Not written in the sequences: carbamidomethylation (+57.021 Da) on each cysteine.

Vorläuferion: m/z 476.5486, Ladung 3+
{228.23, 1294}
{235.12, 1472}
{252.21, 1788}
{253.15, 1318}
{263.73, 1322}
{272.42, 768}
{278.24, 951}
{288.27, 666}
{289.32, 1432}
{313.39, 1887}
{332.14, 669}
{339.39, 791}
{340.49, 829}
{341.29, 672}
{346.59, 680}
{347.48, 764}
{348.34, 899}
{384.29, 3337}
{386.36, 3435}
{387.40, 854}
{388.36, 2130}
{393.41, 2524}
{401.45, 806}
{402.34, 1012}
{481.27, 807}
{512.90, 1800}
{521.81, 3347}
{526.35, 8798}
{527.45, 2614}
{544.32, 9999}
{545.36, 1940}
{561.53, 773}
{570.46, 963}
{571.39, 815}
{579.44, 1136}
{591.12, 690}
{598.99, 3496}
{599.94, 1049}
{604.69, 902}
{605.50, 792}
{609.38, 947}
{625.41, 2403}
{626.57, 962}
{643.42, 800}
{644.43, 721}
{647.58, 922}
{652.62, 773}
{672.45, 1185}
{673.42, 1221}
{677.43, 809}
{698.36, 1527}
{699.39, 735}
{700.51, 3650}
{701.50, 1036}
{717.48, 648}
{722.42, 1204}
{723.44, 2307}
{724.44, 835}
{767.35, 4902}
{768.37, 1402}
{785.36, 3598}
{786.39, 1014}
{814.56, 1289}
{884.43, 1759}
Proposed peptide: DHLDCGSVASPNR (confidence 0.99)
Mods: only the fixed ones
Chemical formula: C56H90N20O22S
Mass error: -1.4 ppm
Share of listed intensity explained: 55%
Measured neutral mass: 1426.624 Da
Interpreted peaks: 235.12 is b2-H2O, 289.32 is y2, 384.29 is b7-H2O++, 386.36 is y3, 387.40 is y3 isotope, 393.41 is b7++, 481.27 is b4, 512.90 is b10-H2O++, 521.81 is b10++, 526.35 is y5-H2O, 527.45 is y5-H2O isotope, 544.32 is y5, 545.36 is y5 isotope, 561.53 is b11-H2O++, 570.46 is b11++, 643.42 is y6, 698.36 is b6, 699.39 is b6 isotope, 767.35 is b7-H2O, 768.37 is b7-H2O isotope, 785.36 is b7, 786.39 is b7 isotope, 884.43 is b8

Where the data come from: Experimental condition: organism: Bdellovibrio bacteriovorus; material: cells; extract: sucrose gradient top fraction (soluble cytosolic proteins); method: LTQ Orbitrap Velos, CID, 120 min stepped gradient. The protease here was trypsin. The fragments were produced by CID. Low-resolution MS/MS; allow 0.5 m/z on fragment masses.